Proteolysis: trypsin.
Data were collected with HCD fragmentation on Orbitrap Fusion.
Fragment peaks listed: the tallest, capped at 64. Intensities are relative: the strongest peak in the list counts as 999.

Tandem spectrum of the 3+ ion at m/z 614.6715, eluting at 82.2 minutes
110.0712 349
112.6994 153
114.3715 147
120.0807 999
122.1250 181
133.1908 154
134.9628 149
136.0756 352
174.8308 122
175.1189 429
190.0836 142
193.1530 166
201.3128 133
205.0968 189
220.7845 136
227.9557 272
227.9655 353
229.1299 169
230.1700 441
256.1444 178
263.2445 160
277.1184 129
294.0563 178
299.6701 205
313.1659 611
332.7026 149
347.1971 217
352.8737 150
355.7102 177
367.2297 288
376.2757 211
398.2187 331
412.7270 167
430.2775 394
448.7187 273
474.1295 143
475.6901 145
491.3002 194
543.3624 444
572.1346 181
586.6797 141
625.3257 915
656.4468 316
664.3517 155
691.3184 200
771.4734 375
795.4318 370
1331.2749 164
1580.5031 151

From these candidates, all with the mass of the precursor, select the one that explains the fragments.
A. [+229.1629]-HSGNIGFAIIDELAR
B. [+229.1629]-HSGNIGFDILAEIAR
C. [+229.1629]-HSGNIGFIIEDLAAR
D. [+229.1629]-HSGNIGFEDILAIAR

[+229.1629]-HSGNIGFEDILAIAR, candidate D.

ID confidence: 99%
What each peak is: 175.1189 -> y_1; 430.2775 -> y_4; 543.3624 -> y_5; 656.4468 -> y_6; 771.4734 -> y_7; 367.2297 -> b_1; 256.1444 -> b_3++; 625.3257 -> b_4; 313.1659 -> b_4++; 795.4318 -> b_6; 398.2187 -> b_6++; 229.1299 -> y_2-NH3; 205.0968 -> int(GF); 277.1184 -> int(FE); 110.0712 -> immonium H; 120.0807 -> immonium F; 230.1700 -> cleaved tag